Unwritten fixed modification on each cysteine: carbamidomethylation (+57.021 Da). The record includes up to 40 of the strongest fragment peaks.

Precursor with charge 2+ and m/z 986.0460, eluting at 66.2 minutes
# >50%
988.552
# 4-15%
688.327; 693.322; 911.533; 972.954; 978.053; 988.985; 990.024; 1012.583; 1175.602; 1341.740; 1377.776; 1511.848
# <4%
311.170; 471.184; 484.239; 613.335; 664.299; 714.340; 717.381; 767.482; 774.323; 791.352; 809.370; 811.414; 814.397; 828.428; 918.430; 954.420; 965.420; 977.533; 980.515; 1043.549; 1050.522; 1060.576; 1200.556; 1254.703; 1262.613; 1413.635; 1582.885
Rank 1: QFIAGISELTPDAVQILR (fairly confident)
Mods: none; Molecular formula: C89H147N23O27; Error: -3.2 ppm; Share of listed intensity explained: 20%; Order not shown by the fragments: Q1-I3, G5-I6, E8-L9, P11-R18
Marked peaks: b6-NH3 613.34 | b8-H2O 828.43 | y8 911.53 | parent-NH3²⁺ 977.53 | y9 1012.58 | b10-NH3 1043.55 | b10 1060.58 | y11 1254.70 | y12 1341.74 | y14 1511.85 | y15 1582.89

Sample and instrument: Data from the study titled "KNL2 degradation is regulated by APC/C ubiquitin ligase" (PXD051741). The sample originates from Arabidopsis thaliana. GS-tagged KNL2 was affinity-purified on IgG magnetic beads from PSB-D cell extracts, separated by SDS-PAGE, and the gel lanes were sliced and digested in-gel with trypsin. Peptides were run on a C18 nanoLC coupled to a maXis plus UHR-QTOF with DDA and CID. Sample details: extract: IgG bead affinity purification, in-gel tryptic digest. The proteins had been digested by trypsin. Measured on maXis.